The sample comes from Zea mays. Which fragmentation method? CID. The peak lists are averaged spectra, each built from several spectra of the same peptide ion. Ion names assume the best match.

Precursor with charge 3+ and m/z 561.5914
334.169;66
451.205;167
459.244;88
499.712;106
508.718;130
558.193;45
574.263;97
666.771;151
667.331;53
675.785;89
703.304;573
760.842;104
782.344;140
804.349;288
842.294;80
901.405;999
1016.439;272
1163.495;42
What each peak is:
459.244,y3 +FHR
574.263,y4 +D
703.304,y5 +E
804.349,y6 +T
901.405,y7 +P
451.205,y7^2
1016.439,y8 +D
508.718,y8^2
1163.495,y9 +F
334.169,b3 +YGL
782.344,b6 +WFD
499.712,y8-18^2
666.771,y10-17^2
Best hit: YGLWFDPTEDFHR - 0.99
PTMs: none; Molecular formula: C80H103N19O22; Calculated monoisotopic mass: 1681.7525 Da; Backbone bonds with an ion: 8 of 12; Residues whose order the peaks leave open: Y1-L3, F11-R13